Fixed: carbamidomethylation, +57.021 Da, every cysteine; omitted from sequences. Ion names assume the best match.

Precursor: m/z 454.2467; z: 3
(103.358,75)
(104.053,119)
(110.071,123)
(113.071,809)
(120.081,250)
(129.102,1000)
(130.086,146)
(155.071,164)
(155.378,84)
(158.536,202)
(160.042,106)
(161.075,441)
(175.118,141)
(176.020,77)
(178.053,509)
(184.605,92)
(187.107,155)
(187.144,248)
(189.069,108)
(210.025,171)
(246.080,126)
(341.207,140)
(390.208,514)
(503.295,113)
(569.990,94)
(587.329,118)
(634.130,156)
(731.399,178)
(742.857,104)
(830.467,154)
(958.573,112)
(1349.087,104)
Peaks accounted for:
y1 +R	175.12
y3 +NT	390.21
y4 +I	503.30
y6 +DL	731.40
y7 +V	830.47
y8 +K	958.57
b2 +GM	189.07
a2	161.08
Imm-M	104.05
Peptide call: GMDVKVDLINTR
Certainty: 99%
Other candidates: none
Chemical formula: C57H101N17O19S | Calculated monoisotopic mass: 1359.7180 Da | Error: +0.2 ppm | Species: Escherichia coli | Neutral mass: 1359.718 Da

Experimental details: The sample was taken from Escherichia coli. Recorded for this sample: strain: chi1488 (minicell-producing); material: minicells (cell poles); extract: anti-GFP pull-down of MS2-GFP-bound RNA, on-bead tryptic digest. Cleavage enzyme: trypsin. Spectrometer: Q Exactive Plus. These are deconvoluted peaks, so an ion of higher charge, the precursor included, can appear at its 1+ m/z.